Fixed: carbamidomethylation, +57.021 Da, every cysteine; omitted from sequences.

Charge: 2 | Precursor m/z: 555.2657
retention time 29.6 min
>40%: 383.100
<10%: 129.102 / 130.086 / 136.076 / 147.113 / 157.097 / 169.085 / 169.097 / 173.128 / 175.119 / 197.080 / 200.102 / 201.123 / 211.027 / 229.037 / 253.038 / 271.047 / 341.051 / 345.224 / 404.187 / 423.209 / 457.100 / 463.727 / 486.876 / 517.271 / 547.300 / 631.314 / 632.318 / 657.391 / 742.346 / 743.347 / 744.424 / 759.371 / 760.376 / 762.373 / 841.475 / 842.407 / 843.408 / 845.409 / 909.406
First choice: SIM[Oxidation]GGSTDGLR (prob. 55%); another sequence or form (prob. 45%)
Peak identities: 173.13 a2, 175.12 y1, 201.12 b2, 345.22 y3, 762.37 y8, 845.41 y9-64, 909.41 y9

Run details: The sample analysed here came from Homo sapiens. The sample: strain: hTERT ipn02.3 2lambda Schwann cell line; material: cultured Schwann cells; genotype: NF2 knockout; clone: NF2 knockout clone 3; medium: DMEM with 10% fetal bovine serum; extract: multiplexed kinase inhibitor bead (MIB) enrichment. Protein digestion was performed with trypsin. Acquired on Q Exactive HF with HCD.